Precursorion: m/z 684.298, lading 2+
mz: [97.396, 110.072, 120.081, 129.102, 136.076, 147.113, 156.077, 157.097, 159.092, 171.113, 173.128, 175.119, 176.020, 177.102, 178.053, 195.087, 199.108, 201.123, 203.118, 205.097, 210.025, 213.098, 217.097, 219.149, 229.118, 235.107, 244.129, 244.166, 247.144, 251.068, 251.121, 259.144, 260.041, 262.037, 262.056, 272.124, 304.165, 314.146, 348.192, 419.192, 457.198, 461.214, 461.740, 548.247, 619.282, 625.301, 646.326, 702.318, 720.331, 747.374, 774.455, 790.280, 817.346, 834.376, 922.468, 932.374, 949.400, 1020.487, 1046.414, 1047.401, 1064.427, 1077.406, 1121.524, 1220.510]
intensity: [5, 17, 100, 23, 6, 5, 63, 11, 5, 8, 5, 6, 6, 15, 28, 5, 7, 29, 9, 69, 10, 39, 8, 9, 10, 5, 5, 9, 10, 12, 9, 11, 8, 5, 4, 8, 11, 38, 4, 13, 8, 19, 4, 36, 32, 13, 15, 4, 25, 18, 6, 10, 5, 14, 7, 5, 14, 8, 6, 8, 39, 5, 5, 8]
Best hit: FGVDDNTASFTGH (99%)
PTMs: none
Formula: C59H82N16O22
Intensity explained: 66%
Cleavages seen: 12 of 12
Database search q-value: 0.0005
Protein: Rab GDP dissociation inhibitor (PLOB_00019207, A0ABN8RGQ6)
Location: 176-188
Taxon: Porites lobata
Precursor neutral mass: 1366.581 Da
Termini: one end was not made by the enzyme
Peaks accounted for:
110.072,imm. H
120.081,imm. F
129.102,GV-CO internal
156.077,y1
157.097,GV internal
177.102,a2
195.087,y2-H2O
205.097,b2
213.098,y2
217.097,SF-H2O internal
235.107,SF internal
272.124,GVD internal
304.165,b3
314.146,y3
419.192,b4
461.214,y4
548.247,y5
619.282,y6
702.318,y7-H2O
720.331,y7
817.346,y8-NH3
834.376,y8
932.374,y9-NH3
949.400,y9
1046.414,y10-H2O
1047.401,y10-NH3
1064.427,y10
1220.510,y12

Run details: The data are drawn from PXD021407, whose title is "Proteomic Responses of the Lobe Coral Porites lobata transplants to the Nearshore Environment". The biological material was derived from Porites lobata. Conditions of this sample: material: coral fragment; extract: host S9 post-mitochondrial protein fraction, tryptic digest. Protease: trypsin. The fragmentation method was HCD, and the measurements were made on Q Exactive.